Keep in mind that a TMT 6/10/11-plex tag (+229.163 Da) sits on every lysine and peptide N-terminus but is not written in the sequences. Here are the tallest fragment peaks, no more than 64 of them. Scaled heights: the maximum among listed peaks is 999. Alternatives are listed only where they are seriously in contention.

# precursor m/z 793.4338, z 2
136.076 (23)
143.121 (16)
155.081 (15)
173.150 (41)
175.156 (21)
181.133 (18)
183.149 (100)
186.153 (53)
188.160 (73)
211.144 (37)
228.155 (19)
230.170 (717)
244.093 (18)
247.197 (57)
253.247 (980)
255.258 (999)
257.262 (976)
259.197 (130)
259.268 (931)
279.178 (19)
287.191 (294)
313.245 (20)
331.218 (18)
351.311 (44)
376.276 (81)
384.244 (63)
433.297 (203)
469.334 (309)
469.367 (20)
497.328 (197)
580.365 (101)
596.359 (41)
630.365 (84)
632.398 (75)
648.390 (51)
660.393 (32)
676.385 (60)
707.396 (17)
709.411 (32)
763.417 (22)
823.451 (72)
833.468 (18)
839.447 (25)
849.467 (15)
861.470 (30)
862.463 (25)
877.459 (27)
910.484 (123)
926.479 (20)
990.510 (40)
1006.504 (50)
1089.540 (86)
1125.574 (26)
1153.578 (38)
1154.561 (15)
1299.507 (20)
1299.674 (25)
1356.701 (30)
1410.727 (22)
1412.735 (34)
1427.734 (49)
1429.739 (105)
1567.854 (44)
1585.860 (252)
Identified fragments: none
Interpretation: no confident match
Observed mass: 1584.853 Da

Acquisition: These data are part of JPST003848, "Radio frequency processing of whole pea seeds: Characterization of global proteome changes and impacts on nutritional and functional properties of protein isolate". The sample under study is from Lathyrus oleraceus subsp. oleraceus. Recorded for this sample: material: seed protein isolate. The digestion used trypsin. The mass spectrometer was Q Exactive.